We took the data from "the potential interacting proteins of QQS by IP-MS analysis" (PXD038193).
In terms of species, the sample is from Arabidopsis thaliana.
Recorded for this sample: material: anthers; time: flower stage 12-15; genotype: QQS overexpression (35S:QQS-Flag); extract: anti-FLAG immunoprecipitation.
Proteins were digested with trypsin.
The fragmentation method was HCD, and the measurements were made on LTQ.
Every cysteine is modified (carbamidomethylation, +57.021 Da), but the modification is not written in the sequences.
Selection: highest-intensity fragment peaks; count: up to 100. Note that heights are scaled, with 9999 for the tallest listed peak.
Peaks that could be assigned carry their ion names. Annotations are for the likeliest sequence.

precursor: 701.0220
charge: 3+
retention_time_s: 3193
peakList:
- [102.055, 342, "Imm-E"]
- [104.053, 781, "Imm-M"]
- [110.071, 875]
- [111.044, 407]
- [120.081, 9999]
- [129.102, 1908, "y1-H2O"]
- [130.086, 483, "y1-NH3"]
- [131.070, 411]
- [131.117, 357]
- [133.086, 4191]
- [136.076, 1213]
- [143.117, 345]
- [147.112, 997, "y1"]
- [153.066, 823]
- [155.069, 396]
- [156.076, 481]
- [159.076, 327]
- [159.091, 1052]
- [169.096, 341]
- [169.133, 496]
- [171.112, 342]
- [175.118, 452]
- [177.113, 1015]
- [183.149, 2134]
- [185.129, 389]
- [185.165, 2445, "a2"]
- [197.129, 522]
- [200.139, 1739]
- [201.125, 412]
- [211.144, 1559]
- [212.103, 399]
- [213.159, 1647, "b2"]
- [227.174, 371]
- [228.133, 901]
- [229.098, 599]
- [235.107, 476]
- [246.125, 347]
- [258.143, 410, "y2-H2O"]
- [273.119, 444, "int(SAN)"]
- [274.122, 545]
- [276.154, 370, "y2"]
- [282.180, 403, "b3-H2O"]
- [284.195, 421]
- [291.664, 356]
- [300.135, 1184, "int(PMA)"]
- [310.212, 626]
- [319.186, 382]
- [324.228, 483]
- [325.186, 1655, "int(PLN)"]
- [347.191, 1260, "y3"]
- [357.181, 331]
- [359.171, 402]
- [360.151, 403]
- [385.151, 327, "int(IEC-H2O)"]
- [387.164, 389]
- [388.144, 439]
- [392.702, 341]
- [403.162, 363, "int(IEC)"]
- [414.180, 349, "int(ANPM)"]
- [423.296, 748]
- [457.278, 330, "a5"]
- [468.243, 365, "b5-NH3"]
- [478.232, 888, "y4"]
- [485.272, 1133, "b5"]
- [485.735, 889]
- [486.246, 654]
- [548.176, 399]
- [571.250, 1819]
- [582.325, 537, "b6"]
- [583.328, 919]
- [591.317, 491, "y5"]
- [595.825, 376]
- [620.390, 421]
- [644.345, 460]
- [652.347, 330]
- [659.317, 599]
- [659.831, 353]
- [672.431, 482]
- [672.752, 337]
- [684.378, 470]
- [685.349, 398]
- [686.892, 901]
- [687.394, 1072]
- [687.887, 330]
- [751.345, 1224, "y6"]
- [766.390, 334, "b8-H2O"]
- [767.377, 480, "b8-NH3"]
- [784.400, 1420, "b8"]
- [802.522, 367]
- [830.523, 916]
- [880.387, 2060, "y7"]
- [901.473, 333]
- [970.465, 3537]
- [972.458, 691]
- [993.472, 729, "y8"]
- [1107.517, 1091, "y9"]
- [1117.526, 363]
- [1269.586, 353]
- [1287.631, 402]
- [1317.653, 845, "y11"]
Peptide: VLSANPMAPLNIECLMAEK
Probability: 0.99
Calculated monoisotopic mass: 2100.0418 Da; Precursor mass error: +1.1 ppm; Explained intensity: 32%; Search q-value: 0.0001; Order taken from the database: V1-L2, S3-N5, M7-A8, P9-L10